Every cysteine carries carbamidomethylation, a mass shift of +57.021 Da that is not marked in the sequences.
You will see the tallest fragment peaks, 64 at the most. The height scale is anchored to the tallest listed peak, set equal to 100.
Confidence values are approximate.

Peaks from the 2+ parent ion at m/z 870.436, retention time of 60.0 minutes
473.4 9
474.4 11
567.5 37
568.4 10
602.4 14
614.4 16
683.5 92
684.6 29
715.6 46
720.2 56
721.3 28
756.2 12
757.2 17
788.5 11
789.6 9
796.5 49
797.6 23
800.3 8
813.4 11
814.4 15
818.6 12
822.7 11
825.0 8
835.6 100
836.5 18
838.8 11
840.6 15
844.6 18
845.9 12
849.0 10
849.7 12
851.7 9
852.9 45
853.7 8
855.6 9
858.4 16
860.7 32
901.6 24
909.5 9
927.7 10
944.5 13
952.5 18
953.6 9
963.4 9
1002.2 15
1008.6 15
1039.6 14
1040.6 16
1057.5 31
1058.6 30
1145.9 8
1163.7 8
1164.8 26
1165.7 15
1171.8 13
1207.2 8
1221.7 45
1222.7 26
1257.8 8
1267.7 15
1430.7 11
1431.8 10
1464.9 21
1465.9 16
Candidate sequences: {"FQDQGPDGVLPLYYK": "99%"}
Formula: C82H118N18O24
Bond coverage: 8 of 14
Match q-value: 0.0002
From protein: Biotin--protein ligase (Hlcs, Q920N2)
Assigned peaks: y3 at 473.4 | y5 at 683.5 | y5 M+1 at 684.6 | b7 at 788.5 | y6 at 796.5 | y6 M+1 at 797.6 | b9 at 944.5 | y8 at 952.5 | y8 M+1 at 953.6 | b10-H2O at 1039.6 | b10-NH3 at 1040.6 | b10 at 1057.5 | y10 at 1164.8 | y10 M+1 at 1165.7 | y11 at 1221.7 | y11 M+1 at 1222.7 | b12 at 1267.7 | b13 at 1430.7 | b13 M+1 at 1431.8 | y13 at 1464.9 | y13 M+1 at 1465.9

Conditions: The sample is from Mus musculus. Experimental condition: run type: fraction series; material: brain; extract: whole proteome, in-gel tryptic digest; fraction: 6. Digestion protease: trypsin. How were the spectra acquired? On LTQ Orbitrap, using CID. Fragment tolerance: 0.5 m/z.